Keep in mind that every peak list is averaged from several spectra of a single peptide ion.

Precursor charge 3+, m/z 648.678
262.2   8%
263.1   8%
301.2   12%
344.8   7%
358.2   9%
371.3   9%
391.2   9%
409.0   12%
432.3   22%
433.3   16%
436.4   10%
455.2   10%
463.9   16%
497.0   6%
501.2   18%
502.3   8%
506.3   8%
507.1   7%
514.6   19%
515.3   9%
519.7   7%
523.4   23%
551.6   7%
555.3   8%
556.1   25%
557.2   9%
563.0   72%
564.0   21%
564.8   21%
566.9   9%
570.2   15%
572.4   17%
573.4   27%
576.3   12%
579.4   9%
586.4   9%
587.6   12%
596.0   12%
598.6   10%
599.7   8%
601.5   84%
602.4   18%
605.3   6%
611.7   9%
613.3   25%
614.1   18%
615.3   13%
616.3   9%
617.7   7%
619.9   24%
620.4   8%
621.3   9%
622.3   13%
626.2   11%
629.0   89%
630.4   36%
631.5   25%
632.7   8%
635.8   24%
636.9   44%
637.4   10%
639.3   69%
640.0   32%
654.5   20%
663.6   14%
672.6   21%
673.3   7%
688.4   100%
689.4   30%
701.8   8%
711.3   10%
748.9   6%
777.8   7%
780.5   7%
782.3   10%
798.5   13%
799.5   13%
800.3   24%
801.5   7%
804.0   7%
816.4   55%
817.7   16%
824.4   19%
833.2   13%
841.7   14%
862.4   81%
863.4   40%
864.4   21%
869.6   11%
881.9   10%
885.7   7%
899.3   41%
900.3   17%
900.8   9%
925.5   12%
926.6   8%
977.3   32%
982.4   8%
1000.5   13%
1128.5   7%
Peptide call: LSHYISVVTQQSPIESR, confident
Share of listed intensity explained: 34%
Residues whose order the peaks leave open: L1-H3, I5-S6, P13-I14
Matched peaks:
262.2,y2
344.8,y6^2
391.2,y3
501.2,b4
502.3,b4+i
523.4,y9^2
564.8,b10^2
601.5,y5
602.4,y5+i
622.3,y11^2
629.0,b11^2
672.6,b12^2
673.3,a6
688.4,y6
689.4,y6+i
777.8,b14^2
800.3,b7
804.0,y14^2
816.4,y7
885.7,b16^2
899.3,b8
900.3,b8+i
1000.5,b9
1128.5,b10

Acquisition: Taxonomy: Schizosaccharomyces pombe. Fragmentation was done with CID. Fragment tolerance: 0.5 m/z.